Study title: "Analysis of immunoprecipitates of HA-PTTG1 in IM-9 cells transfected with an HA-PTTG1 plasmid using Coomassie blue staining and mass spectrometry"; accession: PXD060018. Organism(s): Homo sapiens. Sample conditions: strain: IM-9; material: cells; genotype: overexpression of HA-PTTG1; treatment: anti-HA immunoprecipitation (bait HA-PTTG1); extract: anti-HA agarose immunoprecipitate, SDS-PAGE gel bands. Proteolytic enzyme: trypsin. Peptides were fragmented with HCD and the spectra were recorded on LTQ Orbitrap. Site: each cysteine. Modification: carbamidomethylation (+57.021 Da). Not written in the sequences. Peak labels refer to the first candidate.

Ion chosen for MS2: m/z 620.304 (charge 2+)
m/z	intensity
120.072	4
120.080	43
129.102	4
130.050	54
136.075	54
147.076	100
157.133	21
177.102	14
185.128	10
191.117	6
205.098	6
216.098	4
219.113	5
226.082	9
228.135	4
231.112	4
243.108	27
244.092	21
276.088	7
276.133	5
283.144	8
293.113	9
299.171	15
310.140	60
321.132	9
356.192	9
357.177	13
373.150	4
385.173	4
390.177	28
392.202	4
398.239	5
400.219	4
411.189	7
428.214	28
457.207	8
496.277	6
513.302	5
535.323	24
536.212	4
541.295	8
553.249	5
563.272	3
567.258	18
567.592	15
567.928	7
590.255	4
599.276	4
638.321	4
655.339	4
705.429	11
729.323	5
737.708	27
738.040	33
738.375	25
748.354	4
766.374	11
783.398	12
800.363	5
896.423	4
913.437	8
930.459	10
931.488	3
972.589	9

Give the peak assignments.
ion	m/z
y1	147.076
y2	310.140
y3	457.207
b2	185.128
b3	299.171
b4	428.214
b5	541.295
b6	655.339
b7	783.398
b8	930.459
y1-NH3	130.050
y2-NH3	293.113
y4-H2O	567.258
b4-NH3	411.189
b7-NH3	766.374
b8-NH3	913.437
a2	157.133
a4	400.219
a5	513.302
internal NE-CO	216.098
internal NE-H2O	226.082
internal LN	228.135
internal NQ	243.108
internal NE	244.092
internal QF	276.133
internal INQ	356.192
internal LNE	357.177
internal NQF	390.177
immonium F	120.080
immonium Y	136.075

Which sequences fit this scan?
ALNEINQFYQ (secure)

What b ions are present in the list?
b2, b3, b4, b5, b6, b7 and b8.

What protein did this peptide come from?
Alpha-S2-casein (CSN1S2, P02663, Bos taurus), residues 96 to 105.